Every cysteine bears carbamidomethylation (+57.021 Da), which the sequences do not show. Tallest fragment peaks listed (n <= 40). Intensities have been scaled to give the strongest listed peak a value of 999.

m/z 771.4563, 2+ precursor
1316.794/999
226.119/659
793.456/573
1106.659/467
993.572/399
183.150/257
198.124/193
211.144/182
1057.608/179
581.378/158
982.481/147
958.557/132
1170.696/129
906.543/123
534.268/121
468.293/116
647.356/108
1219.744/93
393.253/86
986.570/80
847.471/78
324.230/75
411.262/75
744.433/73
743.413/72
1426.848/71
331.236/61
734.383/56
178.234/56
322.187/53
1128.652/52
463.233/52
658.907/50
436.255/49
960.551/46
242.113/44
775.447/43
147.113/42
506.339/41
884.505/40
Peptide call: PQPILSLPDLHALK [secure, 99%]
Mods: none; Theoretical neutral mass: 1540.8977 Da; Explained intensity: 79%; Bond coverage: 10 of 13; Neutral mass: 1540.898 Da; Cleavage: one end was not made by the enzyme; Residues the ladder does not order: P1-Q2, P8-D9, A12-L13
Annotation:
y1	147.113
PI-CO internal	183.150
a2	198.124
PI internal	211.144
b2	226.119
LHA internal	322.187
PIL internal	324.230
y3	331.236
PILS internal	411.262
b4	436.255
PDLH internal	463.233
y4	468.293
PDLHA internal	534.268
y5	581.378
PDLHAL internal	647.356
y12^2+	658.907
y7-H2O	775.447
y7	793.456
y8	906.543
y9	993.572
y10	1106.659
y11	1219.744
y12	1316.794
y13-H2O	1426.848

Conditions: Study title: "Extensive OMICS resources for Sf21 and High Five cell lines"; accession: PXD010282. Organisms in this study: Spodoptera frugiperda and Trichoplusia ni. Recorded for this sample: strain: High Five; material: cells; extract: tryptic peptides, high pH reversed-phase prefractionated; method: MaxQuant Andromeda peak list, HCD FTMS. The proteins had been digested by trypsin. Fragment peaks have been charge-reduced to 1+ wherever their charge could be determined.